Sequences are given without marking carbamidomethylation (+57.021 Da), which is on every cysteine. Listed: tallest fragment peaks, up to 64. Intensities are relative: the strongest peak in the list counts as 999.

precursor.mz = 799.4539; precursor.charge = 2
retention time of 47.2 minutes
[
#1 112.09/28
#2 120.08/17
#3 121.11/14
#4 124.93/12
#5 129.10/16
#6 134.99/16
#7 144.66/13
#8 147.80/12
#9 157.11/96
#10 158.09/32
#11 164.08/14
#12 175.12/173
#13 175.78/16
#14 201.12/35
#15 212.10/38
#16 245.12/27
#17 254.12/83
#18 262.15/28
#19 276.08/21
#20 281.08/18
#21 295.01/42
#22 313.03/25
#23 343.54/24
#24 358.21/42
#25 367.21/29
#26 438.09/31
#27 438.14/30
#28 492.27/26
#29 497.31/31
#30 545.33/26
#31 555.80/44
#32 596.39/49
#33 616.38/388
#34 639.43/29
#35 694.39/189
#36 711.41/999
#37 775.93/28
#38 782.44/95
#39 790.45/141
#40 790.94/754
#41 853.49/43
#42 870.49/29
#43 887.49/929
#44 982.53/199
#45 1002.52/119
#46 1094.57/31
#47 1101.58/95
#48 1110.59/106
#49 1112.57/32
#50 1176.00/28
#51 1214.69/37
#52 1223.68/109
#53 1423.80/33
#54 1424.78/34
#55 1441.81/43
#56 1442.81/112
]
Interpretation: RNLLVDAAEAGLLSR
Estimated confidence: confident
Mods: none
Calculated mass: 1596.8948 Da
Bonds covered: 13 of 14
Protein: Synaptotagmin-11 (SYT11, Q9BT88)
Position in protein: 92-106
Organism: Homo sapiens
Observed mass: 1596.893 Da
Labelled peaks:
| m/z | ion |
|---|---|
| 112.09 | imm(R-NH3) |
| 157.11 | y1-H2O |
| 158.09 | y1-NH3 |
| 175.12 | y1 |
| 201.12 | internal-LS |
| 245.12 | y2-NH3 |
| 254.12 | b2-NH3 |
| 262.15 | y2 |
| 358.21 | y3-NH3 |
| 367.21 | b3-NH3 |
| 497.31 | b4 |
| 545.33 | y5 |
| 555.80 | b11++ |
| 596.39 | b5 |
| 616.38 | y6 |
| 694.39 | b6-NH3 |
| 711.41 | b6 |
| 782.44 | b7 |
| 790.45 | precursor-H2O++ |
| 790.94 | precursor-NH3++ |
| 853.49 | b8 |
| 887.49 | y9 |
| 982.53 | b9 |
| 1002.52 | y10 |
| 1101.58 | y11 |
| 1110.59 | b11 |
| 1214.69 | y12 |
| 1223.68 | b12 |
| 1423.80 | b14 |
| 1424.78 | y14-NH3 |
| 1441.81 | y14 |

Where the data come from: Organism(s): Homo sapiens. The peptides result from digestion with trypsin. Fragmented by HCD.